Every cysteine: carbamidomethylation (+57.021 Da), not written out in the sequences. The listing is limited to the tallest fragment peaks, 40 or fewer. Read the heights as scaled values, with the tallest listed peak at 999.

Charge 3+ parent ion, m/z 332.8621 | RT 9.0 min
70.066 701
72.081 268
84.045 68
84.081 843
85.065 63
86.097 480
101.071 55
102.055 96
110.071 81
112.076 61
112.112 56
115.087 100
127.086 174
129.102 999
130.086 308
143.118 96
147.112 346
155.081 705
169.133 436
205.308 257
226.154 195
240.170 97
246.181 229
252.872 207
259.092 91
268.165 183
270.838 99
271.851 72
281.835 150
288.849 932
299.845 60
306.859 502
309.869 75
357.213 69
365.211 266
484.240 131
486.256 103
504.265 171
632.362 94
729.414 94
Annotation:
* 147.112 = y1
* 246.181 = y2
* 504.265 = y4
* 632.362 = y5
* 729.414 = y6
* 365.211 = y6²⁺
* 155.081 = b2
* 268.165 = b3
* 129.102 = y1-H2O
* 130.086 = y1-NH3
* 357.213 = y3-H2O
* 486.256 = y4-H2O
* 127.086 = a2
* 240.170 = a3
* 226.154 = int PK
* 259.092 = int EE
* 484.240 = int PKEE
* 70.066 = immonium P
* 72.081 = immonium V
* 84.045 = immonium E-H2O
* 84.081 = immonium K-NH3
* 86.097 = immonium L/I
* 102.055 = immonium E
Top hit: [Delta:H(2)C(2)]-AGIPKEEVK [strong]
Mods: an acetaldehyde adduct on the N-terminus
Calculated monoisotopic mass: 995.5651 Da
Explained intensity: 67%
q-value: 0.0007
Protein: Acetyl-CoA acetyltransferase, mitochondrial (Acat1, Q8QZT1)
Species: Mus musculus

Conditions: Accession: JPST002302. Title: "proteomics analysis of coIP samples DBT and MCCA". The biological material was derived from Mus musculus. Recorded for this sample: treatment: IgG control pull-down. Digestion was done with trypsin. Fragment spectra were generated by HCD and measured on Q Exactive.